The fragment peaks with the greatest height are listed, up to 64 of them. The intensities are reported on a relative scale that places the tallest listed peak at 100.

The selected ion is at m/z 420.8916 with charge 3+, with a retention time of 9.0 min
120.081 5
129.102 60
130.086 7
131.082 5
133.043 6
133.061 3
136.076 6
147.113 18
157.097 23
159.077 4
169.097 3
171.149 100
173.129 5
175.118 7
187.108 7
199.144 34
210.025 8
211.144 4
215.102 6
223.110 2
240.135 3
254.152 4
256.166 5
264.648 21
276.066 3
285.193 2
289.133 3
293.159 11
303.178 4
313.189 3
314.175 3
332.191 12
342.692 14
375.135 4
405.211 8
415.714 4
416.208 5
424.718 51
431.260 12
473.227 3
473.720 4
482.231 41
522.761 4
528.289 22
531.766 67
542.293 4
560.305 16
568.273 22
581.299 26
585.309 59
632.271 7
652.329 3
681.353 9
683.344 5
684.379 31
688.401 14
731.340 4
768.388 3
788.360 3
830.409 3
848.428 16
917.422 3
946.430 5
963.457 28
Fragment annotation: 147.113 -> y(1) | 332.191 -> y(3) | 431.260 -> y(4) | 560.305 -> y(5) | 688.401 -> y(6) | 848.428 -> y(7) | 424.718 -> y(7)++ | 963.457 -> y(8) | 482.231 -> y(8)++ | 531.766 -> y(9)++ | 581.299 -> y(10)++ | 199.144 -> b(2) | 830.409 -> b(7) | 129.102 -> y(1)-H2O | 130.086 -> y(1)-NH3 | 542.293 -> y(5)-H2O | 416.208 -> y(7)-NH3++ | 946.430 -> y(8)-NH3 | 473.227 -> y(8)-H2O++ | 473.720 -> y(8)-NH3++ | 522.761 -> y(9)-H2O++ | 171.149 -> a(2) | 187.108 -> int VD-CO | 215.102 -> int VD | 276.066 -> int DC[+57.0215] | 289.133 -> int C[+57.0215]K | 375.135 -> int VDC[+57.0215] | 133.043 -> imm. C(cam)
ID: VVVDC[+57.0215]KEVGQK (99%)
Mods: carbamidomethylation on C5; Calculated monoisotopic mass: 1259.6544 Da; Precursor mass error: -1.1 ppm; Intensity explained: 63%; Bond coverage: 9 of 10
Likely also present: GVVGPQGAR (2+), giving 157.097 -> b(2) | 175.118 -> y(1) | 256.166 -> b(3) | 303.178 -> y(3) | 313.189 -> b(4) | 528.289 -> y(5) | 585.309 -> y(6) | 684.379 -> y(7)

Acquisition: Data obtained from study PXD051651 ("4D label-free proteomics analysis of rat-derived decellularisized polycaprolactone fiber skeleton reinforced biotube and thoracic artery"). The analysed material came from Rattus norvegicus. Experimental condition: material: decellularized polycaprolactone fiber reinforced biotube. Protease: trypsin. Spectra were acquired by HCD fragmentation; the instrument was Orbitrap Fusion.